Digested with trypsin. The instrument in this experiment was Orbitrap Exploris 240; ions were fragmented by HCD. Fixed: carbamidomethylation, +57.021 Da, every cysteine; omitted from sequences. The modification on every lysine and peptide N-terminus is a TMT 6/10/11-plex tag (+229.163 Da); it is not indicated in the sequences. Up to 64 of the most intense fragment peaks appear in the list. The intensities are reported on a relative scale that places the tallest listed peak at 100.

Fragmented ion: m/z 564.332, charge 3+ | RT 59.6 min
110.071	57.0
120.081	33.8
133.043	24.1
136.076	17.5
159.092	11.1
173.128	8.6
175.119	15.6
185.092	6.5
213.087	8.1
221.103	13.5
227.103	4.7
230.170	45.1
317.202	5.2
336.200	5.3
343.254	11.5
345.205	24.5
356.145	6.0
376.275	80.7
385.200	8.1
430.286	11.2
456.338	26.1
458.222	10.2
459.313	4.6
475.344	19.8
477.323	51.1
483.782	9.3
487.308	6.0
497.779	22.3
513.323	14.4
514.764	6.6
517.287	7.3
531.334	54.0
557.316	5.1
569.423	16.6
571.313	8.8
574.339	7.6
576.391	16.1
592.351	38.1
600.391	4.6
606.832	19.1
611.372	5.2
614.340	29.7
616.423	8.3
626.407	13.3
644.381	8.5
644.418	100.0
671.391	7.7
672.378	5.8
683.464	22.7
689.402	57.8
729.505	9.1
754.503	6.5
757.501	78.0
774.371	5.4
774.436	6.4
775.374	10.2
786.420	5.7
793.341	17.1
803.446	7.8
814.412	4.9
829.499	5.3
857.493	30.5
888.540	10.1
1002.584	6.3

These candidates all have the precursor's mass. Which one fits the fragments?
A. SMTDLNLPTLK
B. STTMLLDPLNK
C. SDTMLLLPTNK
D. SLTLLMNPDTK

D, peptide SLTLLMNPDTK. Match counts for b and y ions: 2 for A, 2 for B, 2 for C and 13 for D.

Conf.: 99%
Fragment ions: 185.092: internal PD-CO; 213.087: internal PD; 230.170: whole tag; 317.202: b1; 336.200: y4-H2O++; 345.205: y4++; 376.275: y1; 430.286: b2; 459.313: y2-H2O; 477.323: y2; 513.323: b3-H2O; 531.334: b3; 574.339: y3-H2O; 592.351: y3; 616.423: a4; 626.407: b4-H2O; 644.418: b4; 671.391: y4-H2O; 672.378: y4-NH3; 689.402: y4; 729.505: a5; 757.501: b5; 786.420: y5-NH3; 803.446: y5; 888.540: b6; 1002.584: b7